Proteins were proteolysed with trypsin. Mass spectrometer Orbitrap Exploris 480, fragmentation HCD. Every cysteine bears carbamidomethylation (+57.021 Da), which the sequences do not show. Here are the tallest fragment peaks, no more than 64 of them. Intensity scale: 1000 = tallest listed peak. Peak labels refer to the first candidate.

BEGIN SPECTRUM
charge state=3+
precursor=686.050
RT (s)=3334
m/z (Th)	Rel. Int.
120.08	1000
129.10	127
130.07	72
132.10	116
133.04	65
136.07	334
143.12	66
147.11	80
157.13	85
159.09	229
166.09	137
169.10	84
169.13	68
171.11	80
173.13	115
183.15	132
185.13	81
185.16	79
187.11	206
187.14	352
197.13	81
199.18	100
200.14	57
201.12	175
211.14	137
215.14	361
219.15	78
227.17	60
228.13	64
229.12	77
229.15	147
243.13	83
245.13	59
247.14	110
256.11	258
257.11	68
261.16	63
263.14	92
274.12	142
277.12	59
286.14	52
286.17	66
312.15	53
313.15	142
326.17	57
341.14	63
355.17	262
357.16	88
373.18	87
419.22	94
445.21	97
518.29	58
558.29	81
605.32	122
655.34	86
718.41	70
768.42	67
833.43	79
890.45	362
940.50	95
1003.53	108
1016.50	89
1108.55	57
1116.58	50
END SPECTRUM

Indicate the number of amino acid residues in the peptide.
Its length is 20 residues.

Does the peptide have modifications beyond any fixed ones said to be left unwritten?
No, nothing to report.

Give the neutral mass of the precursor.
2055.128 Da, found by subtracting 1.00728 from the m/z and multiplying the difference by 3.

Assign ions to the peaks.
y1 147.11, y4 419.22, y5 518.29, y6 605.32, y7 718.41, y8 833.43, y9 890.45, y10 1003.53, b2 215.14, b3 286.17, b9 940.50, y1-H2O 129.10, y2-NH3 187.11, b2-H2O 197.13, a2 187.14, int IGD 286.14, int PAFE 445.21, int PAFEL 558.29, int PLPAFE 655.34, imm. F 120.08

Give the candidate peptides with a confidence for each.
TLAPLPAFELIGDLSVNTGK [0.99]

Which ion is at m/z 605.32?
It is y6 at m/z 605.32: the last 6 residues (SVNTGK), charge 1+.

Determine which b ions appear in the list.
b2, b3 and b9.

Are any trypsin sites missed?
Missed sites: 0.